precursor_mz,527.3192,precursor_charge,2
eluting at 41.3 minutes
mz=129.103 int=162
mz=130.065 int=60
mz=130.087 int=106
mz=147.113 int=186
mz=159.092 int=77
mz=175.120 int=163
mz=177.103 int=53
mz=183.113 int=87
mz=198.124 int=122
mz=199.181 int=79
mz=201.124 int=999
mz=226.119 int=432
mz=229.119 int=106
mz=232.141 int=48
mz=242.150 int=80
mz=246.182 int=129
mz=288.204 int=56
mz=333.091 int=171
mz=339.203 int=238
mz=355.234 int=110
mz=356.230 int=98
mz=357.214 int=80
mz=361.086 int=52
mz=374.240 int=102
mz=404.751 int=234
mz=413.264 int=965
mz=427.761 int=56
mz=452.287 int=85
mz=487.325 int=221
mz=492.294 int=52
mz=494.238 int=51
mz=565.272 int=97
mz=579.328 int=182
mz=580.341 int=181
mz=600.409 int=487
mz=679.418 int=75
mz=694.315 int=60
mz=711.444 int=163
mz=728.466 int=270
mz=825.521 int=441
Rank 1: DLPQLLQVK
Confidence in the match: 99%
Molecular formula: C48H84N12O14
Calculated monoisotopic mass: 1052.6230 Da
Precursor mass error: +0.8 ppm
Backbone bonds with an ion: 7 of 8
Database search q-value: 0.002
Peptide ends: one end was not made by the enzyme
What each peak is:
y1-H2O 129.103
y1-NH3 130.087
y1 147.113
internal-PQ-CO 198.124
a2 201.124
internal-PQ 226.119
b2 229.119
internal-QL 242.150
y2 246.182
internal-LPQ 339.203
internal-QLL 355.234
y3-H2O 356.230
y3-NH3 357.214
y3 374.240
y7-NH3^2+ 404.751
y7^2+ 413.264
internal-LPQL 452.287
y4 487.325
y5 600.409
internal-PQLLQV 679.418
y6-NH3 711.444
y6 728.466
y7 825.521

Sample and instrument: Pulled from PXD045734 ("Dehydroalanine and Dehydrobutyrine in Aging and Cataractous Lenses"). Species sampled: Homo sapiens. Recorded for this sample: material: lens fiber cells; extract: urea-insoluble fraction. Proteins were subjected to digestion with trypsin. Instrument: Q Exactive, HCD.